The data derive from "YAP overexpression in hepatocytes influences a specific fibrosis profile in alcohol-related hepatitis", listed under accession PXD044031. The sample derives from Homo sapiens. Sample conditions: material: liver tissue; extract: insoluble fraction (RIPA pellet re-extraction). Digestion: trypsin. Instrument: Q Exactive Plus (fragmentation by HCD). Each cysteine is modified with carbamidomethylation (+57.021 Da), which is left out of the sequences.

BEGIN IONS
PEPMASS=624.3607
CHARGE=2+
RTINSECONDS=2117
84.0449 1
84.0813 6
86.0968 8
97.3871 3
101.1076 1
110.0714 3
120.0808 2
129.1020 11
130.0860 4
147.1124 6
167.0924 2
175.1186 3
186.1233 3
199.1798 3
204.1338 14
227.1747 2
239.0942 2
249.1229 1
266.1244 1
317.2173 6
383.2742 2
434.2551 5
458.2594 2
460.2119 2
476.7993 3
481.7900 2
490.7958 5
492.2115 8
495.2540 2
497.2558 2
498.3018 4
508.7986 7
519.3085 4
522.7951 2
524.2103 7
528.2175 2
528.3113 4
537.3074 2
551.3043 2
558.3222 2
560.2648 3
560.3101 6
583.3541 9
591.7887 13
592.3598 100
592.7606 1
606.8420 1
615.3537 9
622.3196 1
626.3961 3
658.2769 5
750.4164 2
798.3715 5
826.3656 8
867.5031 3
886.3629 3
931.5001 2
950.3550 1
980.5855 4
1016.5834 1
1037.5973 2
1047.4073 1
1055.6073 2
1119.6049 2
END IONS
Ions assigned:
  147.1124 y1+
  204.1338 y2+
  317.2173 y3+
  622.3196 y6+
  750.4164 y7+
  227.1747 b2+
  383.2742 b3+
  498.3018 b4+
  626.3961 b5+
  931.5001 b8+
  522.7951 b9++
  551.3043 b10++
  129.1020 y1-H2O+
  130.0860 y1-NH3+
  186.1233 y2-H2O+
  558.3222 y6-CH4SO+
  867.5031 b8-CH4SO+
  980.5855 b9-CH4SO+
  199.1798 a2+
  592.3598 precursor-CH4SO++
  615.3537 precursor-H2O++
  84.0813 imm K-NH3
  86.0968 imm L/I
  101.1076 imm K
Best match: IIRDKGTM[+15.9949]LGK (firm)
Chemical formula: C53H98N16O16S
Bond coverage: 7 of 10
Protein match: Carbamoyl-phosphate synthase [ammonia], mitochondrial (CPS1, P31327)
Location: 172-182
Taxon: Homo sapiens
Observed mass: 1246.707 Da
Order not shown by the fragments: G6-M8
Probably co-isolated: ERDEAGPAPPCM[+15.9949]M[+15.9949]HSR [z=3] - y1+ 175.1186, b6+ 658.2769, b8+ 826.3656, y7+ 950.3550, y8+ 1047.4073